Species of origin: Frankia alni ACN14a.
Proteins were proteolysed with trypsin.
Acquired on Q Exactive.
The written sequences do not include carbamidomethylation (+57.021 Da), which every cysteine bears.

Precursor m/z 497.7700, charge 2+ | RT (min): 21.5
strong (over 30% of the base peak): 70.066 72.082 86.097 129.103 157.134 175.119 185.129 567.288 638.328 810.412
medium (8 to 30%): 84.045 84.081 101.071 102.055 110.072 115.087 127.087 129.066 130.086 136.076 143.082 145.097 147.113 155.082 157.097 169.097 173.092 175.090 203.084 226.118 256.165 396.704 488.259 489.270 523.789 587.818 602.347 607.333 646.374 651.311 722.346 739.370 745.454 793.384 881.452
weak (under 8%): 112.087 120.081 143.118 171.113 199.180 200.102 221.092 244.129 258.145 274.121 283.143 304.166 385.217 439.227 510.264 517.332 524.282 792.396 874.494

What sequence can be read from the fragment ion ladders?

Precursor m/z 497.7700 at 2+ works out to 993.525 Da neutral mass.

y series from the C-terminal end, starting value H2O + H+ (19.018):
y1 175.119: +156.101 = R
y3 439.227: +264.108 = a gap that fits T + Y (order open)
y4 510.264: +71.037 = A
y5 567.288: +57.024 = G
y6 638.328: +71.040 = A
y7 739.370: +101.042 = T
y8 810.412: +71.042 = A
y9 881.452: +71.040 = A
Interval from the last y ion to the full peptide (MH+): 113.08 = L/I

From a start of one proton (1.007), the b ions read from the N-terminal end:
b2 185.129: +184.122 = a gap that fits A + L/I (order open)
b3 256.165: +71.036 = A

What the steps support is LAATAGA<gap 264.108>R; they leave the rest open. Read L as L or I.

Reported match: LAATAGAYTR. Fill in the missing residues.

- YT: calculated 264.111, observed 264.108
The peptide's calculated mass is 993.524 Da.

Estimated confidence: 99%
Annotation:
86.097,imm. L/I
185.129,b2
157.134,a2
567.288,y5
175.119,y1
810.412,y8
638.328,y6
739.370,y7
173.092,internal AT
115.087,internal AA-CO
143.082,internal AA
793.384,y8-NH3
136.076,imm. Y
155.082,internal AT-H2O
881.452,y9
145.097,internal AT-CO
101.071,internal AG-CO
396.704,y8-H2O(2+)
256.165,b3
129.066,internal AG
722.346,y7-NH3
226.118,internal AAT-H2O
244.129,internal AAT
439.227,y3
112.087,imm. R-NH3
792.396,y8-H2O
510.264,y4
200.102,internal AGA